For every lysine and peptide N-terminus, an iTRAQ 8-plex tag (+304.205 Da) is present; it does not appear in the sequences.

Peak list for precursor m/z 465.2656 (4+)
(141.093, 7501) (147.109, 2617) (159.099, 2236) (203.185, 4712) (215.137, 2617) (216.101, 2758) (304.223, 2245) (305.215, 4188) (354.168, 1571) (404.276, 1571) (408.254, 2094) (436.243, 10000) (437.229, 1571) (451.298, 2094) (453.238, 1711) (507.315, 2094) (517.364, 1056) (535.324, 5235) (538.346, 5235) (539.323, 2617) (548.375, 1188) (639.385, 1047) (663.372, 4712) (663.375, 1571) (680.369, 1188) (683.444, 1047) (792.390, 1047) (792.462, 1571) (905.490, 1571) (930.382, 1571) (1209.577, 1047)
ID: MVQELTNVTSK
Confidence: almost certain, 99%
Molecular formula: C66[13C]14H140N20[15N]2O25S | Monoisotopic mass: 1857.0491 Da | Error: -8.5 ppm | Explained intensity: 38% | Protein's organism: Thermococcus eurythermalis | Measured neutral mass: 1857.033 Da | Residues the ladder does not order: T6-V8
Peak identities:
- 408.254: a1
- 436.243: b1
- 451.298: y1
- 507.315: a2
- 535.324: b2
- 538.346: y2
- 639.385: y3
- 663.375: b3
- 792.390: b4
- 905.490: b5

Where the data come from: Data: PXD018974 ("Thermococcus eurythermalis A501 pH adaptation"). The biological source of the sample is Thermococcus eurythermalis. The proteome of the piezophilic hyperthermophilic archaeon Thermococcus eurythermalis A501 was profiled to study cross-stress adaptation. This dataset covers pH adaptation: cells grown at low pH (pH 4) or high pH (pH 9), compared with optimal conditions (85°C, pH 7, 2.3% NaCl), with four replicate cultures per condition quantified by 8-plex iTRAQ. Cells lysed in urea/thiourea/CHAPS buffer, reduced, alkylated and acetone-precipitated; trypsin digest; 8-plex iTRAQ labelling; SCX fractionation into 20 fractions; nano-LC C18 reversed-phase, TripleTOF 5600, IDA positive mode. Conditions of this sample: strain: A501; material: cells; medium: Thermococcales rich medium; time: mid-exponential phase; mixed conditions: pH 4, pH 7 (control), pH 9; genome: CP008887-CP008888. Proteolytic enzyme: trypsin. Data were collected on TripleTOF 5600.